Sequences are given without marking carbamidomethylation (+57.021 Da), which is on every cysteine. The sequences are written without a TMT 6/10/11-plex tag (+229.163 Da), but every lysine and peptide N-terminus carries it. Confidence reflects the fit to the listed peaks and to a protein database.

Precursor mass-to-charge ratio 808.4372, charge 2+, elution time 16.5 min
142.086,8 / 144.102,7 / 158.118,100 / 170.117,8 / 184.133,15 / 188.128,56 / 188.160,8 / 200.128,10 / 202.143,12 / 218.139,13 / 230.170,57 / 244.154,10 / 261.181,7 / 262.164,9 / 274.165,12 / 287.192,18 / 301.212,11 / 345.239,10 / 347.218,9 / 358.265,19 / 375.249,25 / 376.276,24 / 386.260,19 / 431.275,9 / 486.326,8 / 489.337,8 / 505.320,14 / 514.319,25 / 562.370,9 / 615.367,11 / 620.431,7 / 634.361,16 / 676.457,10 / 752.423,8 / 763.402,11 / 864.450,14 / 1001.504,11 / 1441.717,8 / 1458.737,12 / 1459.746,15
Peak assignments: y1 +K = 376.276; y2 +E = 505.320; y3 +E = 634.361; y4 +E = 763.402; y5 +T = 864.450; y6 +H = 1001.504; b1 +G = 287.192; b2 +V = 386.260; b3 +Q = 514.319; b4 +T = 615.367; b5 +H = 752.423; a2 = 358.265; a3 = 486.326; whole tag = 230.170
Top candidate: GVQTHTEEEK, 0.99
Modified residues: only the fixed ones
Calculated mass: 1614.8619 Da
Matched intensity: 39%
Cleavages seen: 9 of 9
Protein's organism: Mus musculus
Order not fixed by the main ion series: none

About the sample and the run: Species sampled: Mus musculus. Recorded for this sample: strain: C57BL/6 background; material: tibialis anterior muscle; health: mixed: healthy and Duchenne muscular dystrophy models; multiplexed genotypes: wild type, mdx, mdx52 (3 mice each); fraction: IEF fraction 72. The protease used was trypsin. Fragmentation by HCD; spectra measured on Q Exactive.